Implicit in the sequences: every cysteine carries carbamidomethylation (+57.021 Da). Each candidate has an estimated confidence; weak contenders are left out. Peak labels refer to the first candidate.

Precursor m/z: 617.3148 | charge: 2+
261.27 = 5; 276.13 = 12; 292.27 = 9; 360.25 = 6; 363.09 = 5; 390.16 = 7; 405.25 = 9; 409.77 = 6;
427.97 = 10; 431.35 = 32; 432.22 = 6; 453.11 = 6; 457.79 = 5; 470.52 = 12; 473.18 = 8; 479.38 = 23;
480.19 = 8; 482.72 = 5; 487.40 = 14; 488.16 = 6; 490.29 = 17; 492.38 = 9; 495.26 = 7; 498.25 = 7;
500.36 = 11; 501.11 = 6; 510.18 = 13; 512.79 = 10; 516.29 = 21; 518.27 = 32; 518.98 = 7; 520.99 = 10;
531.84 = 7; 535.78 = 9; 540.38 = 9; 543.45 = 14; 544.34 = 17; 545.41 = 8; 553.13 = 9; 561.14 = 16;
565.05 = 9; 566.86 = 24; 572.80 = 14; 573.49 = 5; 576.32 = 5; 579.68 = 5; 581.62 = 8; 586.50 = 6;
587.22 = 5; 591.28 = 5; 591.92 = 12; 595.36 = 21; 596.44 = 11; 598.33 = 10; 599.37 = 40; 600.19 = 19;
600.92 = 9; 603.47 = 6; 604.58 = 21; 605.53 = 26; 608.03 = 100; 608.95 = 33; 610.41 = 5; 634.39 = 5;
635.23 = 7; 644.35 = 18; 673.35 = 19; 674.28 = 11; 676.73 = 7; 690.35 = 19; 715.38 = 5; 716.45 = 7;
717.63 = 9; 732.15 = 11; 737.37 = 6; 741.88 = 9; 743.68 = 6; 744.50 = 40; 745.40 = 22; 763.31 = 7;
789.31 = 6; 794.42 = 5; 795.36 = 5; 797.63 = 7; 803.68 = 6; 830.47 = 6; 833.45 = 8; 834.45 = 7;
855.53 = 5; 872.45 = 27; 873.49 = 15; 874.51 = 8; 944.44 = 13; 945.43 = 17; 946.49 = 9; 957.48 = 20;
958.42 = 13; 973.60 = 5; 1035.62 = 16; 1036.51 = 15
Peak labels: y3 at 360.25, y4 at 431.35, y5 at 544.34, y7 at 744.50, y8 at 872.45, y9 at 1035.62, y9^2 at 518.27, y10^2 at 566.86, b4 at 490.29, b5 at 561.14, b6 at 690.35, y8-NH3 at 855.53, b4-NH3 at 473.18, y6 or b6-NH3 at 673.35, precursor-H2O^2 at 608.03, y4+i at 432.22, y7+i at 745.40, y8+i at 873.49
Sequences that fit:
  TPYQAEIAQGR | 99%
PTMs: none
Calculated mass: 1232.6149 Da
Share of listed intensity explained: 34%
Bond coverage: 8 of 10
Species: Ceratopteris richardii
Peptide ends: one end was not made by the enzyme

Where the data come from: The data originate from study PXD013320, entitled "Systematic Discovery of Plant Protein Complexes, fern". Organism: Ceratopteris richardii. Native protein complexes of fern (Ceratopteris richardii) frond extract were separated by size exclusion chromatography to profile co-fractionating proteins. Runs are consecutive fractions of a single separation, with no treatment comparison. Experimental condition: run type: fraction series; material: frond extract; extract: native extract, size exclusion chromatography. Protein cleavage by trypsin. Measurements were performed with Orbitrap Fusion as the instrument. Fragment tolerance: 0.5 m/z.